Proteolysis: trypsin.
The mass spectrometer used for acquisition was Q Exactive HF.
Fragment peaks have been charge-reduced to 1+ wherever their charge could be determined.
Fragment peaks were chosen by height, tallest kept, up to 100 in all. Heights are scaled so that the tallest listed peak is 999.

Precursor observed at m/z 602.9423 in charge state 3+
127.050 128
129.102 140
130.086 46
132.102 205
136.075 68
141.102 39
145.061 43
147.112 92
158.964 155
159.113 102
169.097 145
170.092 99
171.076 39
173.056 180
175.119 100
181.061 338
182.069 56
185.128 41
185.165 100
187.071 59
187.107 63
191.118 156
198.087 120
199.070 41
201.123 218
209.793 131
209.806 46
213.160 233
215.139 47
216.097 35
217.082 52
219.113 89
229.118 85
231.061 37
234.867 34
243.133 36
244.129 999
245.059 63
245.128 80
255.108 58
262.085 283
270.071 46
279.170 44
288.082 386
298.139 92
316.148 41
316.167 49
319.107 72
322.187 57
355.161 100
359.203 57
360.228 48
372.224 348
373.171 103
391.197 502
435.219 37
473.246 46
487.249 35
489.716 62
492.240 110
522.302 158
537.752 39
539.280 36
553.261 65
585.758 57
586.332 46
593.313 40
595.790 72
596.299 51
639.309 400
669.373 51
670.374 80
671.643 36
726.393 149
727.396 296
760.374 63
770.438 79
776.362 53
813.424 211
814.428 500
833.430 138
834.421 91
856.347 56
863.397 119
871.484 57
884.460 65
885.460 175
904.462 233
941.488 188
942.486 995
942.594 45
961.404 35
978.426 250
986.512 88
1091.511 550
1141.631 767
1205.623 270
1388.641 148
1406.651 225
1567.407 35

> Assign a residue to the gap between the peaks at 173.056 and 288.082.
gap=115.026; residue=aspartate (D); residue mass=115.027

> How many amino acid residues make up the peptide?
17 residues.

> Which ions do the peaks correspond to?
244.129 is y2-17, 1091.511 is y10, 639.309 is y6, 288.082 is b3, 978.426 is y9, 1406.651 is y13, 173.056 is b2, 1388.641 is y13-18, 129.102 is y1-18, 863.397 is y8, 492.240 is y5, 298.139 is int(ESV-18), 147.112 is y1, 595.790 is y11^2, 760.374 is y14^2, 489.716 is y9^2, 776.362 is y7, 270.071 is b3-18, 130.086 is y1-17, 145.061 is a2, 316.148 is int(ESV), 435.219 is y4, 961.404 is y9-17

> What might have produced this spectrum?
GDDIESVLDSHFGSSNK
Match probability: 0.99

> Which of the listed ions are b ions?
b2 and b3.

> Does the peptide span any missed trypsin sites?
None.